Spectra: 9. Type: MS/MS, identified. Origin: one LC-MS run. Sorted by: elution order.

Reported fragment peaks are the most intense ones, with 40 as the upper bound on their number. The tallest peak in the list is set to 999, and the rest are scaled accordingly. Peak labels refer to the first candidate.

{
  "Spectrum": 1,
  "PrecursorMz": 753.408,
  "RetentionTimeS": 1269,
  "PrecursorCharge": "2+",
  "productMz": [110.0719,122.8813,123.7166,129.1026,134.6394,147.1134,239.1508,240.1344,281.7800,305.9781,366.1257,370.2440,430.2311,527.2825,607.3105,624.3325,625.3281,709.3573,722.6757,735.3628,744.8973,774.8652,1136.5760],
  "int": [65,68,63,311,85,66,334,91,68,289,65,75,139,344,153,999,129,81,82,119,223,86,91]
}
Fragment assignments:
129.1026: y1-H2O
147.1134: y1
239.1508: b2-H2O
240.1344: b2-NH3
370.2440: b3
430.2311: y4
527.2825: y5
607.3105: y6-NH3
624.3325: y6
625.3281: y11++
735.3628: y7-NH3
744.8973: precursor-NH3++
1136.5760: y10
Putative peptide: QKIQQQQPPPGEK [very strong]
Calculated monoisotopic mass: 1504.7998 Da
Bond coverage: 6 of 12
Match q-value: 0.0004

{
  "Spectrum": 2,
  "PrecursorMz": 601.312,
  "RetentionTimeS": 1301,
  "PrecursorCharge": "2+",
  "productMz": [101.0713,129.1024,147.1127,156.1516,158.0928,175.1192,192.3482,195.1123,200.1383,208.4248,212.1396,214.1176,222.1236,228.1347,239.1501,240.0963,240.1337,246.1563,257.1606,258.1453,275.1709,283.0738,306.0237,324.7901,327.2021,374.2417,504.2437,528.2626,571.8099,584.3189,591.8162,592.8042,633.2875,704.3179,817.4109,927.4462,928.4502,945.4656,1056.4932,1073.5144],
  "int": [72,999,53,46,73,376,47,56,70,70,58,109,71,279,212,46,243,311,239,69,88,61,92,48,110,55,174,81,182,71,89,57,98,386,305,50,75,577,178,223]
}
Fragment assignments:
101.0713: imm. Q
158.0928: y1-NH3
175.1192: y1
239.1501: b2-H2O
240.1337: b2-NH3
246.1563: y2
257.1606: b2
504.2437: y4
528.2626: y9-H2O++
592.8042: precursor-NH3++
633.2875: y5
704.3179: y6
817.4109: y7
927.4462: y8-H2O
928.4502: y8-NH3
945.4656: y8
1056.4932: y9-NH3
1073.5144: y9
Putative peptide: KQQLAEEEAR [very strong]
Calculated monoisotopic mass: 1200.6099 Da
Bond coverage: 8 of 9
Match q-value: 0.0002

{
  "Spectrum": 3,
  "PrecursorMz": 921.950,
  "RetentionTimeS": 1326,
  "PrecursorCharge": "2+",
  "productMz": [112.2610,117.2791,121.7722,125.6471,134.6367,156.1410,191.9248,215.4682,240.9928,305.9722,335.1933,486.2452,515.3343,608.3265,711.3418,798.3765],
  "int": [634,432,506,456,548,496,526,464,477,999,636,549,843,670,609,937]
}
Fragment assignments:
335.1933: y3
486.2452: b4
608.3265: y6
711.3418: b6
798.3765: b7
Putative peptide: SRQNPQSPPQDSSVTSK [strong]
Calculated monoisotopic mass: 1841.8868 Da
Bond coverage: 5 of 16
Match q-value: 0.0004

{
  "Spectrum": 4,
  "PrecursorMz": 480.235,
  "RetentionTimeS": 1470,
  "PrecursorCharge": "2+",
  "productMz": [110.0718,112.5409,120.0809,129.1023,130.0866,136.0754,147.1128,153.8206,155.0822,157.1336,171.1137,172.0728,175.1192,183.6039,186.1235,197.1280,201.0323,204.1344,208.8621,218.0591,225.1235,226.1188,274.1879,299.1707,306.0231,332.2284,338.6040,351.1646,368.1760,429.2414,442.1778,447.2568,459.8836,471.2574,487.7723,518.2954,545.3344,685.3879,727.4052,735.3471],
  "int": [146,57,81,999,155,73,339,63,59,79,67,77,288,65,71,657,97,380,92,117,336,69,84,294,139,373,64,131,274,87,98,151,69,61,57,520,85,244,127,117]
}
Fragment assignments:
129.1023: y1-H2O
130.0866: y1-NH3
147.1128: y1
171.1137: internal LG
186.1235: y2-H2O
197.1280: a2
204.1344: y2
218.0591: internal GC(cam)
225.1235: b2
332.2284: y3
368.1760: y7++
429.2414: y4-H2O
442.1778: b4
447.2568: y4
518.2954: y5
735.3471: y7
Putative peptide: (pyro)-QLGC(cam)ADKGK [very strong]
Calculated monoisotopic mass: 958.4542 Da
Bond coverage: 6 of 8
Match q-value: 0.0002

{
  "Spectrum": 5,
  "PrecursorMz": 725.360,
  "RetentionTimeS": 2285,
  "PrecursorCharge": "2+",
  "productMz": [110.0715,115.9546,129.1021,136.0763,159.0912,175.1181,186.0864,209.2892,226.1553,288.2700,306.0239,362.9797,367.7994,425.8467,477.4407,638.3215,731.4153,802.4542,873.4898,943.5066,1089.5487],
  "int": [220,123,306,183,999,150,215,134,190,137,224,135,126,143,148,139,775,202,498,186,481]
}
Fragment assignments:
159.0912: imm. W
175.1181: y1
226.1553: internal PK
638.3215: y11++
731.4153: y6
802.4542: y7
873.4898: y8
Putative peptide: SSWSEAAPKPFSR [very strong]
Calculated monoisotopic mass: 1448.7048 Da
Bond coverage: 5 of 12
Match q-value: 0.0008

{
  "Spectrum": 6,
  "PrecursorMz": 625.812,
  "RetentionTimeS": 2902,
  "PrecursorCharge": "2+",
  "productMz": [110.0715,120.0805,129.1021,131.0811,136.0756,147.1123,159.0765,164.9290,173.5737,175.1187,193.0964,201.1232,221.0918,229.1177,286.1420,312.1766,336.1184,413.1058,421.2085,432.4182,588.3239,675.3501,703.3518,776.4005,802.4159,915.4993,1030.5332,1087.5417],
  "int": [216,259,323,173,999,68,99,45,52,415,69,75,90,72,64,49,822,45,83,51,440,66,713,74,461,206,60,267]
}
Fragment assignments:
110.0715: imm. H
136.0756: imm. Y
175.1187: y1
193.0964: a2
201.1232: internal DL-CO
221.0918: b2
229.1177: internal DL
312.1766: y2
336.1184: b3
588.3239: y4
703.3518: y5
802.4159: y6
915.4993: y7
1030.5332: y8
1087.5417: y9
Putative peptide: YGDLVDYLHR [very strong]
Calculated monoisotopic mass: 1249.6091 Da
Bond coverage: 8 of 9
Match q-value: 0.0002

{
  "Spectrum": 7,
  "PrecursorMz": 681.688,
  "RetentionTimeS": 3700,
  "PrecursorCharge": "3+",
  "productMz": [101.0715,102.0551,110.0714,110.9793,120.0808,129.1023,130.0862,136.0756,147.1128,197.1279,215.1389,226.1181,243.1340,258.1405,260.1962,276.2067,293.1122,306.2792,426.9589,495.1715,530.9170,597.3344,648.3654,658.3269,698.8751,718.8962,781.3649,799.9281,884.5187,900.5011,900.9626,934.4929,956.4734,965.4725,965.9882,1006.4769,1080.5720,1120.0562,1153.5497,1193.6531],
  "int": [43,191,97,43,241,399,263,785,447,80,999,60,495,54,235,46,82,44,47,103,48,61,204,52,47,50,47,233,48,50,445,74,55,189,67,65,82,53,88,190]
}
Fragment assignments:
102.0551: imm. E
120.0808: imm. F
129.1023: y1-H2O
130.0862: y1-NH3
136.0756: imm. Y
147.1128: y1
215.1389: a2
226.1181: internal PGA
243.1340: b2
260.1962: y2
293.1122: internal YE
495.1715: internal ESDY
597.3344: y10++
648.3654: y6
799.9281: y13++
900.9626: y15++
934.4929: y8-NH3
956.4734: y16-H2O++
965.4725: y16++
1080.5720: y9
1193.6531: y10
Putative peptide: LESDYEILERFPGAYLK [very strong]
Calculated monoisotopic mass: 2042.0361 Da
Bond coverage: 8 of 16
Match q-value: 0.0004

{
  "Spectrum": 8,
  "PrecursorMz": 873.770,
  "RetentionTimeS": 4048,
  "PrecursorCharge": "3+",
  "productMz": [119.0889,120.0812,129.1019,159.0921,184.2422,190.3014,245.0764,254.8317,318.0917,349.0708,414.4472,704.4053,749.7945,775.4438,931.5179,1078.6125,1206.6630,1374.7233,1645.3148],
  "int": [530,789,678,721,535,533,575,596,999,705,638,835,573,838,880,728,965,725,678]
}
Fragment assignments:
120.0812: imm. F
245.0764: internal DE
318.0917: b3
704.4053: y6
775.4438: y7
931.5179: y9
1078.6125: y10
1206.6630: y11
Putative peptide: SDDEVDDPAVELKQFGVAPFTIAR [strong]
Calculated monoisotopic mass: 2618.2864 Da
Bond coverage: 6 of 23
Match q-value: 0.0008

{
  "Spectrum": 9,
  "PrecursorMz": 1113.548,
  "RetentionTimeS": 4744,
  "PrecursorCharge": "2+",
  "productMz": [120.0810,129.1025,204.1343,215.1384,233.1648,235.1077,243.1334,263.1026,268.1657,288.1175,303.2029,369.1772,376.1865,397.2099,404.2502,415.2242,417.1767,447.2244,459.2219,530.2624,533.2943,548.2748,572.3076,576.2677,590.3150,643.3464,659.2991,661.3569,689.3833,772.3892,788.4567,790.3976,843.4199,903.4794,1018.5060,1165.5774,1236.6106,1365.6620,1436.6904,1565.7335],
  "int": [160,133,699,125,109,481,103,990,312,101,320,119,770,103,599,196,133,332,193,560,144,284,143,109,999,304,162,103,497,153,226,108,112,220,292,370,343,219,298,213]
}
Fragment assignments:
120.0810: imm. F
129.1025: y1-H2O
204.1343: y2
215.1384: internal TL
235.1077: a2
243.1334: internal LE
263.1026: b2
288.1175: internal GET
303.2029: y3
376.1865: b3
404.2502: y4
447.2244: b4
530.2624: b5-H2O
533.2943: y5
548.2748: b5
572.3076: y6-H2O
590.3150: y6
643.3464: b6-H2O
661.3569: b6
689.3833: y7
772.3892: b7-H2O
788.4567: y8
790.3976: b7
843.4199: b8-H2O
903.4794: y9
1018.5060: y10
1165.5774: y11
1236.6106: y12
1365.6620: y13
1436.6904: y14
1565.7335: y15
Putative peptide: DFIATLEAEAFDDVVGETVGK [very strong]
Calculated monoisotopic mass: 2225.0740 Da
Bond coverage: 18 of 20
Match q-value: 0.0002

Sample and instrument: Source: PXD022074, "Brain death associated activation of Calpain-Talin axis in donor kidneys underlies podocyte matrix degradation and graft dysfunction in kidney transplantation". Species of origin: Homo sapiens. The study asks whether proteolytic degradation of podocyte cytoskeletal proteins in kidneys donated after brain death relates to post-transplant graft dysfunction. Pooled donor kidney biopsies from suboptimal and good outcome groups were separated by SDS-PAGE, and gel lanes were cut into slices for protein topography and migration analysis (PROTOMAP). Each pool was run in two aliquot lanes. Experimental condition: run type: fraction series; material: kidney cortex biopsy, pooled; fraction: gel slice 06. Proteins were proteolysed with trypsin. Instrument: Q Exactive HF.